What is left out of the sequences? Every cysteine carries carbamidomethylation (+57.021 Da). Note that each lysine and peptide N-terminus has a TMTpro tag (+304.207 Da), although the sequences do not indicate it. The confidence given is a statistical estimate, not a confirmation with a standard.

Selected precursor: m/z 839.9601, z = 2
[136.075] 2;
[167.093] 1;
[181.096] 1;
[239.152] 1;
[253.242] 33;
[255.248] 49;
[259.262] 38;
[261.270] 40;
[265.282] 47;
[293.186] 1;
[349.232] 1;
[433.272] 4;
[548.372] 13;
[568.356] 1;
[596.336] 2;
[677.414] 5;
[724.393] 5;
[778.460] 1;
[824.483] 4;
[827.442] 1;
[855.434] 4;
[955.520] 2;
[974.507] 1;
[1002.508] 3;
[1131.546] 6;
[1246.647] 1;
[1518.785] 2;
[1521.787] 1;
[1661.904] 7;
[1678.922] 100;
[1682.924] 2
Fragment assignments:
136.08,imm Y
433.27,b1
548.37,y2
596.34,b2
677.41,y3
724.39,b3
824.48,y4
827.44,a4
855.43,b4
955.52,y5
974.51,a5
1002.51,b5
1131.55,b6
1246.65,y7
Putative peptide: QYQMFEPK - probable, 90%
Mods: only the fixed ones | Calculated mass: 1677.9046 Da | Mass error: +0.6 ppm | Backbone bonds with an ion: 6 of 7 | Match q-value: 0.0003 | Measured neutral mass: 1677.906 Da | Cleavage: one end was not made by the enzyme | Order taken from the database: P7-K8

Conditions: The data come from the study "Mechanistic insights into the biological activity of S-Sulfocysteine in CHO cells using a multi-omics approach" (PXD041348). The sample was obtained from Cricetulus griseus. Experimental condition: run type: fraction series; strain: CHO-K1 GS; material: cells; extract: tryptic peptides, high pH reversed-phase fraction; fraction: fraction 3. The protein sample was treated with trypsin for digestion. Acquired on timsTOF Pro.